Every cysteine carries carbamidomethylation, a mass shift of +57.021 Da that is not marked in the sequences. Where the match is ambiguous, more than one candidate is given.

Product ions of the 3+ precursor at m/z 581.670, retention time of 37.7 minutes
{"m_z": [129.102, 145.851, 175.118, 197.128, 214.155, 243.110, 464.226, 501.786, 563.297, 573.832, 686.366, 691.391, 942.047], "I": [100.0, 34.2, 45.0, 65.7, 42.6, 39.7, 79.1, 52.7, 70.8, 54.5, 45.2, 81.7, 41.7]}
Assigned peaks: y1 at 175.118, y3 at 464.226, y4 at 563.297, y5 at 691.391, y9(2+) at 573.832, y11-17(2+) at 686.366, a2 at 214.155, internal-NQ at 243.110
Match: QILNQIDKVKVW[Oxidation]SR
Conf.: 0.40
Next best: none found
Precursor neutral mass: 1741.988 Da

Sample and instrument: Derived from Rattus rattus. Bone decalcified in 10% formic acid; the insoluble pellet was extracted with guanidine hydrochloride, buffer-exchanged, reduced, alkylated, trypsin-digested and C18-desalted; nanoLC-MS/MS on a Q Exactive Plus with a top-10 DDA method. Recorded for this sample: material: limb bone; extract: acid-insoluble guanidine hydrochloride extract. Protease used: trypsin.